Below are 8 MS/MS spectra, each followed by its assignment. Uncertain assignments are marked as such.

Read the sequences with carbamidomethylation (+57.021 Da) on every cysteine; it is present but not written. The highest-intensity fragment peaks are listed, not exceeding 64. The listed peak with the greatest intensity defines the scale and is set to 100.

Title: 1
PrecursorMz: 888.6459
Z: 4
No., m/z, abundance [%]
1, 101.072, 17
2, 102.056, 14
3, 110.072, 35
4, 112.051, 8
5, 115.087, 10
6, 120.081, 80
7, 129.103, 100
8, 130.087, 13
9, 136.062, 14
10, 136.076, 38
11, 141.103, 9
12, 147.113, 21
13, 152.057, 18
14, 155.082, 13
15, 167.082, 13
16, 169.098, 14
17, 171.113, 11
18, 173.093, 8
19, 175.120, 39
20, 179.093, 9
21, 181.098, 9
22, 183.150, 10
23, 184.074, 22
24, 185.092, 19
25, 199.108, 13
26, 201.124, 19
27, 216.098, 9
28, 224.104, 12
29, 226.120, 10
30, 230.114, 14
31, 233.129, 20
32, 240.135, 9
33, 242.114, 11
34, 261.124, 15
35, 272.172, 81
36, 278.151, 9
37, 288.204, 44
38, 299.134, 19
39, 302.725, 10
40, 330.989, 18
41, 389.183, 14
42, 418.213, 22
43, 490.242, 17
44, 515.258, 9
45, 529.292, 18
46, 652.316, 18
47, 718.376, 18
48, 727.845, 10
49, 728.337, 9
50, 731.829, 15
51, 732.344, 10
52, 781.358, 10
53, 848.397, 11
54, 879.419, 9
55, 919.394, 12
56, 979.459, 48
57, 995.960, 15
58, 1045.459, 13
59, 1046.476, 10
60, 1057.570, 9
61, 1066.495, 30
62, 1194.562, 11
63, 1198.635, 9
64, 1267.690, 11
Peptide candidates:
* KSMAPSMASASGMRS(ph)PPTPGSPYQSPTEHNEPR at M+1	35%
* KSMAPS(ph)MASASGMRSPPTPGSPYQSPTEHNEPR at M+1	25%
* KSMAPSMAS(ph)ASGMRSPPTPGSPYQSPTEHNEPR at M+1	15%
* KSMAPSMASAS(ph)GMRSPPTPGSPYQSPTEHNEPR at M+1	10%
Identified fragments, assuming the first: 175.120 (y1); 272.172 (y2); 652.316 (y5); 781.358 (y6); 261.124 (y6+++); 979.459 (y8); 490.242 (y8++); 1066.495 (y9); 1194.562 (y10); 727.845 (y12++); 848.397 (y15++); 995.960 (y18++); 418.213 (b4); 515.258 (b5); 199.108 (b2-NH3); 731.829 (b15-H3PO4++); 879.419 (b18-H3PO4++); 919.394 (b18-H2O++); 216.098 (internal ASG); 224.104 (internal PGS-H2O); 230.114 (internal ASA); 242.114 (internal PGS); 389.183 (internal PYQ); 101.072 (Imm-Q); 102.056 (Imm-E); 110.072 (Imm-H); 136.076 (Imm-Y)

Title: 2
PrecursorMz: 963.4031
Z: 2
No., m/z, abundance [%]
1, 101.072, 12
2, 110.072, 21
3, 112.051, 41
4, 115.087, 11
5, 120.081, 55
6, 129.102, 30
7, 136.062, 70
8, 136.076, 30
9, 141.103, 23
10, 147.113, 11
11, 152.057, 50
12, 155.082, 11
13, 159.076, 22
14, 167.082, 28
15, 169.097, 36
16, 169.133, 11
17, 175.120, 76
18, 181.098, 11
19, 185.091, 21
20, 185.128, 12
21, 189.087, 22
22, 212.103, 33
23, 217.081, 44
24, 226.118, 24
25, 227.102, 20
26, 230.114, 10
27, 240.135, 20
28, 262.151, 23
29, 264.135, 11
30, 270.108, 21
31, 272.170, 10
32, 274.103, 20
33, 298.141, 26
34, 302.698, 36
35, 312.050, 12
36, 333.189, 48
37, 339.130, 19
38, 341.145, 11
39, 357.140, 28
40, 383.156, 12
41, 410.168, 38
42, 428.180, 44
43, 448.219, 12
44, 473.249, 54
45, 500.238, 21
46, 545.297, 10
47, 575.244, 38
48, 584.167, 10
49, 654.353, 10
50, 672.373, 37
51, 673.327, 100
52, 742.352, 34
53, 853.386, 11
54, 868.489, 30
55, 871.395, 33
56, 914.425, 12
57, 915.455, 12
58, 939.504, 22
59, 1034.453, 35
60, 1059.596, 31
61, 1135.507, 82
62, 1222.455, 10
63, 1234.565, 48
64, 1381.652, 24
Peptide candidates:
* SEGTAFVTYES(ph)PQDASR at M+1	95%
Calculated monoisotopic mass: 1923.7888 Da
Identified fragments: 175.120 (y1); 262.151 (y2); 333.189 (y3); 448.219 (y4); 673.327 (y6); 217.081 (b2); 274.103 (b3); 742.352 (y7-H3PO4); 871.395 (y8-H3PO4); 1034.453 (y9-H3PO4); 1135.507 (y10-H3PO4); 1234.565 (y11-H3PO4); 1381.652 (y12-H3PO4); 357.140 (b4-H2O); 428.180 (b5-H2O); 575.244 (b6-H2O); 189.087 (a2); 159.076 (internal GT); 212.103 (internal GTA-H2O); 226.118 (internal PQ); 230.114 (internal GTA); 341.145 (internal PQD); 101.072 (Imm-Q); 120.081 (Imm-F); 136.076 (Imm-Y)

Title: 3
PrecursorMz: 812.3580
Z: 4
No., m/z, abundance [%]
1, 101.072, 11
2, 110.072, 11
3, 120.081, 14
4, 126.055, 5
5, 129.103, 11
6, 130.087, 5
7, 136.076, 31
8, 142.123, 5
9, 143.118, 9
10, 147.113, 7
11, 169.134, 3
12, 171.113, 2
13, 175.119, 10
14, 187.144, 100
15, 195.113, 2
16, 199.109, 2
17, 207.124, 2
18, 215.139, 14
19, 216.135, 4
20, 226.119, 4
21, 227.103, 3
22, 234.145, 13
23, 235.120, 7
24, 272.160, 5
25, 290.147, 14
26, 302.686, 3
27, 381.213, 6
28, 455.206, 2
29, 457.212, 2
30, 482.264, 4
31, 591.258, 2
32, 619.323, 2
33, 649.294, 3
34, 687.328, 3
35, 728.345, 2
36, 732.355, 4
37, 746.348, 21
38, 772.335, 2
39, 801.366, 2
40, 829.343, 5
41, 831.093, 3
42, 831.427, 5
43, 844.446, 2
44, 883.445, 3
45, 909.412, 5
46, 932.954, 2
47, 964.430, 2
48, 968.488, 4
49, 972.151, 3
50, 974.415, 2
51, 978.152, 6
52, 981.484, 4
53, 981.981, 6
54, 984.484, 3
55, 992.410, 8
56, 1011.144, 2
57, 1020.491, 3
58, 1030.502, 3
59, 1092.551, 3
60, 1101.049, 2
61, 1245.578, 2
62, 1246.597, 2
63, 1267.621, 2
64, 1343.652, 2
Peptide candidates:
* GYPHSASEYPPPPQVQS(ph)PSLHYPPFDDR at M+1	90%
Calculated monoisotopic mass: 3244.4291 Da
Identified fragments: 175.119 (y1); 290.147 (y2); 649.294 (y5); 746.348 (y6); 909.412 (y7); 1246.597 (y10); 1343.652 (y11); 455.206 (b4); 829.343 (b8); 992.410 (b9); 728.345 (y6-H2O); 932.954 (y16-H3PO4++); 981.484 (y17-H3PO4++); 974.415 (b9-H2O); 457.212 (internal PPFD); 101.072 (Imm-Q); 110.072 (Imm-H); 120.081 (Imm-F); 136.076 (Imm-Y); 981.981 (y17-H3PO4++ M+1)

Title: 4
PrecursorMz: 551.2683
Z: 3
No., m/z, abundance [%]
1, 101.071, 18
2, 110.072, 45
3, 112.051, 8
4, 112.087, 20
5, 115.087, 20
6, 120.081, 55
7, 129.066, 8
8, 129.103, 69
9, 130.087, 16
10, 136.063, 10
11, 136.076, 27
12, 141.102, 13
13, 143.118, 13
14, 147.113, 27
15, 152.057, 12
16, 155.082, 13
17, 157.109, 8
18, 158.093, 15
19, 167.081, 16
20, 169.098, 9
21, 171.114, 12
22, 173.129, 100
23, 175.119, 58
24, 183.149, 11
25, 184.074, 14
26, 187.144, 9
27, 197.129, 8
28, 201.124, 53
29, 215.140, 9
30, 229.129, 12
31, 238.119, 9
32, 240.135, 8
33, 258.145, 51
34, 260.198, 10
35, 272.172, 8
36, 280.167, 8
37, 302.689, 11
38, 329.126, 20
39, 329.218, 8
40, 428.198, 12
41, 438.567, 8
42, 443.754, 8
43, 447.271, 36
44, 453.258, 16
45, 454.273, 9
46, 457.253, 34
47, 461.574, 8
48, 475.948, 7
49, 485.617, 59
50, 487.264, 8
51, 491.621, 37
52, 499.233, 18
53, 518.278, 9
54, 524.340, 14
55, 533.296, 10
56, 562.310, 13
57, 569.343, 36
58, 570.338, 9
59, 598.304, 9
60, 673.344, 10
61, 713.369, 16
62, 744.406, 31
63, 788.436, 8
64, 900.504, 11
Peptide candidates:
* RKSDAT(ph)AQGGAAPGAGR at M+1	35%
Identified fragments: 175.119 (y1); 457.253 (y5); 229.129 (y5++); 713.369 (y9); 487.264 (b4); 157.109 (y1-H2O); 158.093 (y1-NH3); 518.278 (prec-H3PO4+++); 101.071 (Imm-Q); 112.087 (Imm-R-NH3)

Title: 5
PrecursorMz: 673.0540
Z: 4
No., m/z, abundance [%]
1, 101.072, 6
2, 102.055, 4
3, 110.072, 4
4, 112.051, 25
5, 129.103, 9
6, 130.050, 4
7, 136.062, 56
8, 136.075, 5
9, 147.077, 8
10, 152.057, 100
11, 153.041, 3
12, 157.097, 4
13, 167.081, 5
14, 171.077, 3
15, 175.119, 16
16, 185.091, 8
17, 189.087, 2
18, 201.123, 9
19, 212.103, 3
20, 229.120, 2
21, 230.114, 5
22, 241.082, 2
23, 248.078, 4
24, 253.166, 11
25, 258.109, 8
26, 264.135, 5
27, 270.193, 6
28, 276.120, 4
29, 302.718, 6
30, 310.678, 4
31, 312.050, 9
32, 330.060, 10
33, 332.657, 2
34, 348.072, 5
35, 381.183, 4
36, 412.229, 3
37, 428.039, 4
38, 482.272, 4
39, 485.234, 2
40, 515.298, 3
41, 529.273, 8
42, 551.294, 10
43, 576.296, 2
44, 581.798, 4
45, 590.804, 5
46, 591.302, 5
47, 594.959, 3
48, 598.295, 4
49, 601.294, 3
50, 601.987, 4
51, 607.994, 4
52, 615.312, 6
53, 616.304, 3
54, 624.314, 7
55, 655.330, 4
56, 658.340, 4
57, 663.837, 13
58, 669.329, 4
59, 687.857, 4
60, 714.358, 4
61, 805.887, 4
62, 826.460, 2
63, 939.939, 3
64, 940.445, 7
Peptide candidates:
* EERES(ph)EWLDADTNVRHSGPHSR at M+2	10%
* EERESEWLDADTNVRHSGPHS(ph)R at M+2	10%
* EERESEWLDADTNVRHS(ph)GPHSR at M+2	5%
Identified fragments, assuming the first: 175.119 (y1); 624.314 (y11++); 615.312 (y11-H2O++); 241.082 (b2-H2O); 102.055 (a1); 110.072 (Imm-H)

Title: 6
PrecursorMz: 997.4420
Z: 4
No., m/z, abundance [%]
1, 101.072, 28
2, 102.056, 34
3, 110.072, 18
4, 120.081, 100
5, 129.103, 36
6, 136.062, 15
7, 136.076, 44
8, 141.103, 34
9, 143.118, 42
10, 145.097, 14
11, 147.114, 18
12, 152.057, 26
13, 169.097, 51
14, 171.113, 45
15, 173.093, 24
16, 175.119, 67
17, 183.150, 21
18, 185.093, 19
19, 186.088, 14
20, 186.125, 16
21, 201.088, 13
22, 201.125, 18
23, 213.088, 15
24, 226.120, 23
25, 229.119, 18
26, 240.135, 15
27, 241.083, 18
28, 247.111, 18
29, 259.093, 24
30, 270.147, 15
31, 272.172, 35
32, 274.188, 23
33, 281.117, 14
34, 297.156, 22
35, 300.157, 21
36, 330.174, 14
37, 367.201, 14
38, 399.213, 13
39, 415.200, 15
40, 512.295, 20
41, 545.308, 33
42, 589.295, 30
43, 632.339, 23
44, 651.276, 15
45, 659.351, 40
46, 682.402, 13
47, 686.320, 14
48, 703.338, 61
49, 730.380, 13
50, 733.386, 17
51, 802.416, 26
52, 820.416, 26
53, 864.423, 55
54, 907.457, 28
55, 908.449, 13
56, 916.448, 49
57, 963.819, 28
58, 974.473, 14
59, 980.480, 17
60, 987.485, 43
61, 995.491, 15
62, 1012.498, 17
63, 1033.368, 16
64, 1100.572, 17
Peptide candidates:
* GLEAS(ph)YEVLGDPSHSEATSGSEDVEEELANVNGEEVR at M+2	45%
* GLEASYEVLGDPS(ph)HSEATSGSEDVEEELANVNGEEVR at M+2	10%
* GLEASYEVLGDPSHS(ph)EATSGSEDVEEELANVNGEEVR at M+2	10%
* GLEASY(ph)EVLGDPSHSEATSGSEDVEEELANVNGEEVR at M+2	10%
Identified fragments, assuming the first: 175.119 (y1); 274.188 (y2); 589.295 (y5); 703.338 (y6); 916.448 (y8); 987.485 (y9); 1100.572 (y10); 171.113 (b2); 300.157 (b3); 143.118 (a2); 102.056 (Imm-E); 110.072 (Imm-H); 136.076 (Imm-Y)

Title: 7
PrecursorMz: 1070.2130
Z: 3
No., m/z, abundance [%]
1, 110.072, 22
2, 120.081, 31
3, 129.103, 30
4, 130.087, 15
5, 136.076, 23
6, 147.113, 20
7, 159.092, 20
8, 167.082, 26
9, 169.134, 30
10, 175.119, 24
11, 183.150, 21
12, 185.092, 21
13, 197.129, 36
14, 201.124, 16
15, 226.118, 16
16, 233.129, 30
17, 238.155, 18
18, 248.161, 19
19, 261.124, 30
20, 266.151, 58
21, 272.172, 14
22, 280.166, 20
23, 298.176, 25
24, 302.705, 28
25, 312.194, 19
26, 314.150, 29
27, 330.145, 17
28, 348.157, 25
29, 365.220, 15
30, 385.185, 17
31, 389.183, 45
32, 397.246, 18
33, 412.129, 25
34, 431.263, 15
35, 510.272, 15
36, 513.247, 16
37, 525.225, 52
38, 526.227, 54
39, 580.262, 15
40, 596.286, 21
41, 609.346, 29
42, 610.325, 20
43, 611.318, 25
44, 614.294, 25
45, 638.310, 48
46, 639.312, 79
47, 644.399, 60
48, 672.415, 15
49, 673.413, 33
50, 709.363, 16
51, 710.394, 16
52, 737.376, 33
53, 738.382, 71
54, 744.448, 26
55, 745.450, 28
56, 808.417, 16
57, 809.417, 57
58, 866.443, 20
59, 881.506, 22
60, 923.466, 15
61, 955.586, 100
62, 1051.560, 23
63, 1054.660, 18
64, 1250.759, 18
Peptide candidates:
* TPWTGAPVPYSPYQPFS(ph)PVVPITPSLVTK at M+2	55%
* TPWTGAPVPYS(ph)PYQPFSPVVPITPSLVTK at M+2	20%
* TPWTGAPVPY(ph)SPYQPFSPVVPITPSLVTK at M+2	10%
* TPWTGAPVPYSPY(ph)QPFSPVVPITPSLVTK at M+2	5%
Identified fragments, assuming the first: 147.113 (y1); 248.161 (y2); 644.399 (y6); 745.450 (y7); 955.586 (y9); 1054.660 (y10); 1250.759 (y12); 385.185 (b3); 614.294 (b6); 129.103 (y1-H2O); 130.087 (y1-NH3); 596.286 (b6-H2O); 226.118 (internal GAP); 280.166 (internal PSL-H2O); 298.176 (internal PSL); 312.194 (internal PIT); 330.145 (internal PYS-H2O); 348.157 (internal PYS); 365.220 (internal APVP); 389.183 (internal PYQ); 397.246 (internal PSLV); 412.129 (internal PFS(ph)); 513.247 (internal PWTGA); 120.081 (Imm-F); 136.076 (Imm-Y); 159.092 (Imm-W)

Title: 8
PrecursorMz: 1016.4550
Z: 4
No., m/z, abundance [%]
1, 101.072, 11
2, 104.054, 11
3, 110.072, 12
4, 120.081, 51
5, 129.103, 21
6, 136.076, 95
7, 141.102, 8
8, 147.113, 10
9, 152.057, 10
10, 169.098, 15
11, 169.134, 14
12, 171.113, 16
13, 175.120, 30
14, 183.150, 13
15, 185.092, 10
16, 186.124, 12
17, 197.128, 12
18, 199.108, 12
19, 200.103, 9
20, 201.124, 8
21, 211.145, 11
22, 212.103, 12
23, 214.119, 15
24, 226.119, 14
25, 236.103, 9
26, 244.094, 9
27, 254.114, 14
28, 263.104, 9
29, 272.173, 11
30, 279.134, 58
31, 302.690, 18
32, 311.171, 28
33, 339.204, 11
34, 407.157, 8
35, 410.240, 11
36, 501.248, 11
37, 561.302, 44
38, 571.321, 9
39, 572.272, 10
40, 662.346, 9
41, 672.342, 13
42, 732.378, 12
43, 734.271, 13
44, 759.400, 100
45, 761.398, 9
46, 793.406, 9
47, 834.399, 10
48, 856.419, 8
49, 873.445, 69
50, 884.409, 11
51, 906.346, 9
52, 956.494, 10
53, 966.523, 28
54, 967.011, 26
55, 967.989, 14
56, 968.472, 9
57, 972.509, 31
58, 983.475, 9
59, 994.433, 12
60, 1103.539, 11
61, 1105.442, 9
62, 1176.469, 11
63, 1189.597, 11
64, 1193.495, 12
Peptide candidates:
* QHDNN(deam)GNAAAQAPT(ph)PPSATEAPVNVFDYMVNPTPTTSR at M+1	40%
* QHDNNGN(deam)AAAQAPT(ph)PPSATEAPVNVFDYMVNPTPTTSR at M+1	10%
* QHDN(deam)NGNAAAQAPT(ph)PPSATEAPVNVFDYMVNPTPTTSR at M+1	10%
Identified fragments, assuming the first: 175.120 (y1); 561.302 (y5); 662.346 (y6); 759.400 (y7); 873.445 (y8); 972.509 (y9); 1103.539 (y10); 1193.495 (b12); 856.419 (y8-NH3); 906.346 (b9-NH3); 1105.442 (b11-NH3); 1176.469 (b12-NH3); 101.072 (a1); 141.102 (internal AP-CO); 169.098 (internal AP); 169.134 (internal PV-CO); 171.113 (internal PT-CO); 185.092 (internal PS); 186.124 (internal VN-CO); 197.128 (internal PV); 199.108 (internal PT); 200.103 (internal AQ); 212.103 (internal NP); 214.119 (internal VN); 263.104 (internal FD); 311.171 (internal PVN); 410.240 (internal PVNV); 104.054 (Imm-M); 110.072 (Imm-H); 120.081 (Imm-F); 136.076 (Imm-Y)

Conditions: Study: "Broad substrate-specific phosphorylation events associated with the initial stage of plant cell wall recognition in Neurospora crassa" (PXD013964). Sample origin: Neurospora crassa. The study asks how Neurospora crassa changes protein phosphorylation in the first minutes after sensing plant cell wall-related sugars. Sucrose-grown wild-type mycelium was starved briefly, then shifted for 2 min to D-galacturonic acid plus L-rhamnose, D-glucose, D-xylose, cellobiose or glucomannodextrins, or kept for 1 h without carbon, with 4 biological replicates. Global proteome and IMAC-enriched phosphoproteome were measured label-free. Protease: trypsin. Spectra from Q Exactive.